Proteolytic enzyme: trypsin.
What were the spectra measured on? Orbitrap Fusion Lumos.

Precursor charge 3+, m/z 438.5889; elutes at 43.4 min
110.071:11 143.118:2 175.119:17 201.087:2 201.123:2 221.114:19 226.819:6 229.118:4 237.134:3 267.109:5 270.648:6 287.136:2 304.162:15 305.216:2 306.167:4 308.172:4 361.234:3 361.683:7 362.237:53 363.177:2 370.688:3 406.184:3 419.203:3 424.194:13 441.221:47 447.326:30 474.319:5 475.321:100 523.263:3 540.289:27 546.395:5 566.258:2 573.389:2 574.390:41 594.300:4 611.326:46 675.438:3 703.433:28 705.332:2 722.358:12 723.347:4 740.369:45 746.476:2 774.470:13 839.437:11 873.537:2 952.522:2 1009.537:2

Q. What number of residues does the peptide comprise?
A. Peptide length = 9 residues.

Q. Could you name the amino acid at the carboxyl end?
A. It is arginine (R).

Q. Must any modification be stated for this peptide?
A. Yes, the peptide is modified: a TMTpro tag on the N-terminus.

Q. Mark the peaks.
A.
175.119,y1
304.162,y2
441.221,y3
221.114,y3²⁺
540.289,y4
270.648,y4²⁺
611.326,y5
306.167,y5²⁺
740.369,y6
370.688,y6²⁺
839.437,y7
952.522,y8
362.237,b1
475.321,b2
574.390,b3
703.433,b4
774.470,b5
873.537,b6
287.136,y2-NH3
424.194,y3-NH3
523.263,y4-NH3
594.300,y5-NH3
722.358,y6-H2O
723.347,y6-NH3
361.683,y6-H2O²⁺
447.326,a2
546.395,a3
675.438,a4
746.476,a5
201.087,internal EA
201.123,internal VE-CO
229.118,internal VE
237.134,internal VH
267.109,internal HE
308.172,internal AVH
110.071,immonium H
305.216,intact tag

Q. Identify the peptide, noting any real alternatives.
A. {"[TMTpro]-GIVEAVHER": "99%"}

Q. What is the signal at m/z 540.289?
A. The peak at m/z 540.289 is y4: the last 4 residues (VHER), charge 1+.